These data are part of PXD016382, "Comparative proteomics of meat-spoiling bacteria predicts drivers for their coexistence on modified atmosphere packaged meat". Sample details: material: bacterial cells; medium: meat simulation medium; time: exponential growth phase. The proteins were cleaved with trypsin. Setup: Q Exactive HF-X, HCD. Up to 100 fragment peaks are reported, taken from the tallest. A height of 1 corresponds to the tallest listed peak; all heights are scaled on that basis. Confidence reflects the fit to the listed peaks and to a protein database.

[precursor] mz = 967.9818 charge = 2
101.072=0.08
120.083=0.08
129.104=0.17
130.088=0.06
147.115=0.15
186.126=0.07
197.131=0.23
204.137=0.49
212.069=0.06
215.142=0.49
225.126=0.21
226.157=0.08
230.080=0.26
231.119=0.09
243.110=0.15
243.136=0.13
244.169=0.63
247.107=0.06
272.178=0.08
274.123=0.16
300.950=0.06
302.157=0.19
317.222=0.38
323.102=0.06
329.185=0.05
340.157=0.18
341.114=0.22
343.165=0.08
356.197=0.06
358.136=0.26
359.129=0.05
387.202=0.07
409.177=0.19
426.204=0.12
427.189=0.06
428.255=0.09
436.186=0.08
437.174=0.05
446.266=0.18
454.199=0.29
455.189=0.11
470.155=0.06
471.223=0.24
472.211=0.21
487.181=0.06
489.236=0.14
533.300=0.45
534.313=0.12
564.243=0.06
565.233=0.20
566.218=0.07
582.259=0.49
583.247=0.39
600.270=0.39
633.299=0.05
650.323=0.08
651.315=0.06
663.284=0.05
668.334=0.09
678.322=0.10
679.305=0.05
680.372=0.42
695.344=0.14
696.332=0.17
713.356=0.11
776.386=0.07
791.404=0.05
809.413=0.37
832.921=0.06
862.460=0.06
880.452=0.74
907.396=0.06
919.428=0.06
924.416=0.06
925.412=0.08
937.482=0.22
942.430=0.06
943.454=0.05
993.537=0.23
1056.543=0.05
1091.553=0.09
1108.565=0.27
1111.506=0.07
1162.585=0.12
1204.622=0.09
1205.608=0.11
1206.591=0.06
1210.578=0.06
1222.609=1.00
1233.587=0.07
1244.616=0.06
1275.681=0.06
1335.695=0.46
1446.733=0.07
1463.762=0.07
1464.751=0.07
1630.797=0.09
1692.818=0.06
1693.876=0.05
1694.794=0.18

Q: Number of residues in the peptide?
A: Residue count: 17.

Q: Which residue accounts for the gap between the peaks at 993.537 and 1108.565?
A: The gap amounts to 115.028; the matching residue is aspartate (D) at residue mass 115.027.

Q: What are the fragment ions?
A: 101.072: immonium Q; 120.083: immonium F; 129.104: y1-H2O; 130.088: y1-NH3; 147.115: y1; 186.126: y2-H2O; 204.137: y2; 215.142: a2; 225.126: b2-H2O; 230.080: int(DN); 243.110: int(NQ); 243.136: b2; 317.222: y3; 340.157: b3-H2O; 343.165: int(IDN); 356.197: int(NQI); 428.255: y4-H2O; 446.266: y4; 454.199: b4-H2O; 471.223: int(IDNQ); 472.211: b4; 533.300: y5; 582.259: b5-H2O; 583.247: b5-NH3; 600.270: b5; 680.372: y6; 695.344: b6-H2O; 696.332: b6-NH3; 713.356: b6; 791.404: y7-H2O; 809.413: y7; 880.452: y8; 924.416: b8-H2O; 942.430: b8; 993.537: y9; 1108.565: y10; 1222.609: y11; 1335.695: y12; 1446.733: y13-NH3; 1463.762: y13; 1692.818: y15

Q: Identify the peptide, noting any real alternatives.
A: EIDNQINDIAEFSELGK (confidence 99%)